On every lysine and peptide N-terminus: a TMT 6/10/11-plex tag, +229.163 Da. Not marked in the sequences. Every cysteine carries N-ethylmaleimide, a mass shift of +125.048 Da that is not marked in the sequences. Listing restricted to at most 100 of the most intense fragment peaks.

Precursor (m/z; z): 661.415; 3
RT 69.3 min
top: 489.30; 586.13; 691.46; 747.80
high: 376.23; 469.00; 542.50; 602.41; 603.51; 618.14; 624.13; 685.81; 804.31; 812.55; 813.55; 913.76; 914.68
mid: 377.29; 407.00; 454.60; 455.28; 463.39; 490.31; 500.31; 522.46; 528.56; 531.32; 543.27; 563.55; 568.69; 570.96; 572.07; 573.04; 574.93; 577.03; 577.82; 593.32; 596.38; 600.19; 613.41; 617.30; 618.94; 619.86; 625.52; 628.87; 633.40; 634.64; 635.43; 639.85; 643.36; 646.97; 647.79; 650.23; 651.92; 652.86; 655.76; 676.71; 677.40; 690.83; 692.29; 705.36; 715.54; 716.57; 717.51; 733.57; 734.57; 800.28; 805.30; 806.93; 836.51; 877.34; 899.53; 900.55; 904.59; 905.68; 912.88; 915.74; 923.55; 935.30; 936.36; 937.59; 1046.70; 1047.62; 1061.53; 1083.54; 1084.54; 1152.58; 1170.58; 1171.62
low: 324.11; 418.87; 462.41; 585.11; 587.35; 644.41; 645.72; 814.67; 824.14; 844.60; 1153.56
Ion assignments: y1 (376.23); y2 (489.30); y3 (602.41); y4 (715.54); y5 (812.55); y5^2 (407.00); y6 (899.53); y7 (1046.70); y10^2 (685.81); b2 (500.31); b3 (613.41); b6^2 (469.00); b7 (1083.54); b7^2 (542.50); b8 (1170.58); b8^2 (586.13); b9^2 (634.64); b10^2 (690.83); b11^2 (747.80); b12^2 (804.31); b3-NH3 (596.38); b8-H2O^2 (577.03); b9-H2O^2 (625.52); precursor-H2O^3 (655.76); y1 M+1 (377.29); y2 M+1 (490.31); y7 M+1 (1047.62); b7 M+1 (1084.54)
Possible sequences:
* NRLPPEFSPLIIK 99%
Mods: only the fixed ones
Calculated monoisotopic mass: 1981.2130 Da
Explained intensity: 49%
Backbone bonds with an ion: 9 of 12
Measured neutral mass: 1981.223 Da
Order taken from the database: N1-R2, P4-E6

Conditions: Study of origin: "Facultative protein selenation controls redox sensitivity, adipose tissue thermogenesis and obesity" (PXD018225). Taxon: Mus musculus. Proteolytic enzyme: trypsin. Data were collected with CID fragmentation on LTQ Orbitrap Velos. Expect fragment mass errors of up to 0.5 m/z.